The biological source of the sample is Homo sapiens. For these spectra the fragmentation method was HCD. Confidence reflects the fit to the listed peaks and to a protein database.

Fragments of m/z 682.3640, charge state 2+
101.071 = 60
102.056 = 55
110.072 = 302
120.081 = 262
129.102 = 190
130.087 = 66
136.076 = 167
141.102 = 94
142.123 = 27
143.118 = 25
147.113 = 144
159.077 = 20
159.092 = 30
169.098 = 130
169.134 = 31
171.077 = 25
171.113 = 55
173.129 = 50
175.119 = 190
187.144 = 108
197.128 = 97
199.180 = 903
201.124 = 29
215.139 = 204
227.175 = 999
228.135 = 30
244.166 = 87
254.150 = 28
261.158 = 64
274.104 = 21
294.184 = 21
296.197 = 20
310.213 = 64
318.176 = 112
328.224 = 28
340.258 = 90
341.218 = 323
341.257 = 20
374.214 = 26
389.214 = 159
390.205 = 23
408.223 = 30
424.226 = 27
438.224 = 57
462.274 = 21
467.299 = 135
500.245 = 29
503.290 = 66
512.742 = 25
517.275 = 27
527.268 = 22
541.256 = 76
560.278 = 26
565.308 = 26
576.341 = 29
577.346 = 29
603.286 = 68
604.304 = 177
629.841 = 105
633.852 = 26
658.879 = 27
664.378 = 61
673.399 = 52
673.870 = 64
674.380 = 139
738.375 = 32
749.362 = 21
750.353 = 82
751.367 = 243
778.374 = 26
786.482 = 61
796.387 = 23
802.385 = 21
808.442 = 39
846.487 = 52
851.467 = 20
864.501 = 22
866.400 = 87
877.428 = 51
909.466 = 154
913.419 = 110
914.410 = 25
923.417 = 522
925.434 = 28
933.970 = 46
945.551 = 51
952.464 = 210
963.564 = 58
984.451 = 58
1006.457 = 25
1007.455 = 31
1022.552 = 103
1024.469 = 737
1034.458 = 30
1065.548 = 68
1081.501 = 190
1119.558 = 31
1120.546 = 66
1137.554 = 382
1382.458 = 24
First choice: LLLTGDFSQAGNK
Match confidence: 99%
Close rivals: none in contention
Modified residues: none; Molecular formula: C60H98N16O20; Calculated mass: 1362.7143 Da; Intensity explained: 56%; Bond coverage: 11 of 12; Protein's organism: Homo sapiens; Measured neutral mass: 1362.713 Da
Assigned peaks:
- imm(Q), 101.071
- imm(F), 120.081
- y(1)-H2O, 129.102
- y(1)-NH3, 130.087
- y(1), 147.113
- internal-TG, 159.077
- internal-LT-CO, 187.144
- internal-LT-H2O, 197.128
- a(2), 199.180
- internal-LT, 215.139
- b(2), 227.175
- y(2), 261.158
- internal-TGD, 274.104
- internal-LLT-H2O, 310.213
- y(3), 318.176
- internal-LLT, 328.224
- b(3), 340.258
- y(4), 389.214
- y(5)-NH3, 500.245
- y(10)(2+), 512.742
- y(5), 517.275
- y(11)-H2O(2+), 560.278
- y(6), 604.304
- y(7), 751.367
- y(8), 866.400
- y(9), 923.417
- y(10)-H2O, 1006.457
- y(10)-H2O+i, 1007.455
- y(10), 1024.469
- y(11), 1137.554